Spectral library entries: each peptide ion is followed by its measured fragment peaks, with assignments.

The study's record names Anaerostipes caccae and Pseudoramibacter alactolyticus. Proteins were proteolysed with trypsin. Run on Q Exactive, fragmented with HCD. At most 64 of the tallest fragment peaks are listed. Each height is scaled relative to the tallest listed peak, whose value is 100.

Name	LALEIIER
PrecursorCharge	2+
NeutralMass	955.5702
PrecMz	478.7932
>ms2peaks
[69.071,2]  [70.066,9]  [72.081,13]  [75.056,2]  [84.045,5][imm. E-H2O]  [84.081,15]  [85.077,3]  [86.097,100][imm. L/I]  [87.056,5]  [87.080,2]
[88.040,2]  [97.065,2]  [101.060,4]  [101.071,4]  [102.056,3][imm. E]  [103.087,3]  [106.698,2]  [110.072,3]  [111.045,3]  [111.080,3]
[117.066,5]  [119.082,4]  [120.081,26]  [123.081,2]  [129.102,15]  [130.086,4]  [136.076,11]  [139.075,3]  [143.081,2]  [143.117,3]
[147.113,7]  [153.091,2]  [155.069,2]  [157.086,3]  [157.134,20][a2]  [165.090,2]  [169.086,5]  [175.119,6][y1]  [183.114,2]  [184.530,2]
[185.129,15][b2]  [185.165,2]  [215.140,3][int. LE-CO]  [228.135,3]  [243.134,7][int. LE]  [246.129,3]  [249.385,2]  [283.144,5]  [287.135,2][y2-NH3]  [293.134,2]
[351.533,2]  [385.209,2]  [390.147,2]  [400.219,2][y3-NH3]  [417.245,3][y3]  [484.445,2]  [530.331,13][y4]  [589.305,3]  [645.401,4]  [659.377,14][y5]
[772.458,17][y6]  [778.077,2]  [808.438,2]  [843.480,8]
Estimated confidence: secure

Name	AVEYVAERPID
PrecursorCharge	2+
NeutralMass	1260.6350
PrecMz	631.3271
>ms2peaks
[87.056,7]  [87.080,6]  [101.071,11]  [102.055,16][imm. E]  [104.053,8]  [110.071,11]  [112.087,5][imm. R-NH3]  [115.087,7]  [120.081,7]  [129.066,7]
[129.102,53]  [130.086,13]  [136.075,37][imm. Y]  [141.102,6]  [143.118,100][a2]  [147.112,17]  [152.070,8]  [157.097,7]  [159.077,7]  [167.082,5]
[171.113,80][b2]  [173.128,8]  [175.119,9]  [183.149,13][int. PI-CO]  [185.165,6]  [187.144,14]  [198.087,6]  [199.106,7]  [200.139,9]  [201.124,7]
[211.144,8][int. PI]  [215.139,7]  [226.118,7]  [228.135,18]  [228.170,9]  [229.117,9][y2-H2O]  [235.144,9][int. YV-CO]  [237.122,12]  [263.139,7][int. YV]  [265.118,16][int. EY-CO]
[293.112,14][int. EY]  [299.170,13]  [300.155,40][b3]  [301.114,6]  [315.201,13]  [344.180,14][y3]  [357.187,9][int. AER]  [374.171,10]  [435.223,5][a4]  [463.217,13][b4]
[500.280,17][y4]  [629.323,22][y5]  [645.318,6]  [700.362,84][y6]  [759.420,6]  [760.422,12]  [799.430,55][y7]  [918.464,5][b8]  [959.505,5]  [960.538,6]
[962.489,43][y8]  [963.479,11]  [1068.467,6]  [1091.537,39][y9]
Estimated confidence: secure

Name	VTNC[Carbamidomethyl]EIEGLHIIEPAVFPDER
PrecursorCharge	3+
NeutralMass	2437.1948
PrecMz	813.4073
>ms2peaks
[169.097,9][int. PA]  [171.113,8][int. GL]  [173.055,9]  [173.128,28][a2]  [175.119,30][y1]  [180.734,9]  [183.112,15][b2-H2O]  [183.149,13]  [185.164,18]  [197.128,12]
[201.124,30][b2]  [217.132,20][int. FP-CO]  [219.148,11]  [220.354,10]  [226.081,9]  [227.104,21][int. EP]  [245.129,23][int. FP]  [246.094,10]  [272.175,22]  [304.162,48][y2]
[400.691,12]  [417.224,14]  [497.750,15]  [499.223,13][y4-NH3]  [516.246,15][y4]  [526.248,15]  [602.326,21]  [663.306,27][y5]  [737.518,16]  [762.384,22][y6]
[775.442,43]  [795.409,15]  [807.439,25]  [874.485,19]  [930.473,100][y8]  [945.549,24]  [1005.050,23]  [1032.544,36]  [1035.525,57]  [1036.542,25]
[1059.507,54][y9]  [1062.534,37][y18++]  [1063.023,20]  [1119.554,20][y19++]  [1160.620,23]  [1172.593,37][y10]  [1194.616,17]  [1285.675,21][y11]  [1286.734,18]
Estimated confidence: secure

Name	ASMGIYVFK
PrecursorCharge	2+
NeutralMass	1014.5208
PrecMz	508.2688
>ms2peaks
[71.069,4]  [72.081,26][imm. V]  [74.061,5]  [83.061,9]  [84.045,4]  [84.081,22][imm. K-NH3]  [86.060,6]  [86.097,67][imm. L/I]  [96.272,3]  [101.071,8]
[102.055,6]  [104.053,100][imm. M]  [109.065,4]  [110.072,9]  [112.565,3]  [113.071,12]  [114.442,3]  [120.081,13][imm. F]  [123.080,3]  [129.102,24][y1-H2O]
[130.086,12][y1-NH3]  [131.082,39][a2]  [136.076,27][imm. Y]  [137.060,4]  [140.083,3]  [141.066,4][b2-H2O]  [143.081,17]  [143.118,4]  [147.113,27][y1]  [151.432,3]
[155.670,3]  [157.134,3]  [159.077,30][b2]  [175.119,5]  [177.102,8]  [187.144,5]  [189.069,7][int. MG]  [191.085,13]  [201.124,5]  [235.145,6][int. YV-CO]
[263.138,5][int. YV]  [272.105,6][b3-H2O]  [276.101,6][int. SMG]  [276.170,10][y2-H2O]  [277.153,4][y2-NH3]  [294.181,39][y2]  [302.153,7][int. MGI]  [303.208,3]  [334.176,21][int. GIY]  [347.136,3][b4]
[393.248,14][y3]  [433.243,11][int. GIYV]  [437.217,5]  [519.274,3]  [526.836,3]  [556.312,23][y4]  [564.290,4]  [613.359,3]  [669.391,9][y5]  [726.417,62][y6]
[737.924,4]  [857.459,17][y7]  [858.450,6]  [944.489,6][y8]
Estimated confidence: secure

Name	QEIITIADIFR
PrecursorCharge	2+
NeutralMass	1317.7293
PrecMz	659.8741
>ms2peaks
[102.056,15][imm. E]  [110.072,23]  [120.081,43][imm. F]  [129.103,19]  [130.087,12]  [136.076,46]  [147.113,15]  [152.070,13]  [175.119,23][y1]  [178.730,10]
[201.124,22]  [212.105,17]  [230.113,18][a2]  [240.098,34][b2-H2O]  [244.095,13]  [246.018,11]  [258.109,39][b2]  [331.315,11]  [353.181,17][b3-H2O]  [371.193,15][b3]
[390.405,13]  [435.271,33][y3]  [500.268,14]  [550.290,22][y4]  [608.378,15]  [621.333,24][y5]  [650.861,25][p-H2O++]  [697.306,12]  [700.340,13]  [734.413,29][y6]
[835.467,100][y7]  [948.555,63][y8]  [1061.618,32][y9]  [1135.562,19]
Estimated confidence: secure

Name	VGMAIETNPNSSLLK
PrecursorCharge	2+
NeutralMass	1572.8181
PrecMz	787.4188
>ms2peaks
[110.072,6]  [120.081,13]  [128.934,4]  [129.065,4]  [129.103,38][a2]  [130.086,7][y1-NH3]  [132.594,4]  [136.075,16]  [147.112,13][y1]  [157.097,5][b2]
[157.133,5]  [161.417,5]  [169.133,5]  [175.119,13]  [183.112,10]  [185.128,8]  [185.166,6]  [201.123,21]  [203.085,7]  [213.163,6]
[215.139,7]  [219.565,6]  [226.120,9]  [228.134,7]  [229.118,12]  [260.106,13][int. GMA]  [275.503,6]  [276.171,6]  [288.138,19][b3]  [290.697,6]
[299.139,7]  [331.184,7]  [359.175,16][b4]  [373.193,8][int. GMAI]  [449.569,6]  [471.265,6]  [570.246,7]  [641.824,16]  [755.879,100]  [758.443,35][y7]
[778.874,9]  [872.483,14][y8]  [946.340,7]  [971.828,8]  [973.531,26][y9]  [1037.510,9]  [1084.562,12][y10-H2O]  [1102.579,32][y10]  [1126.539,9]  [1215.653,27][y11]
[1287.687,8]  [1434.654,7]
Estimated confidence: secure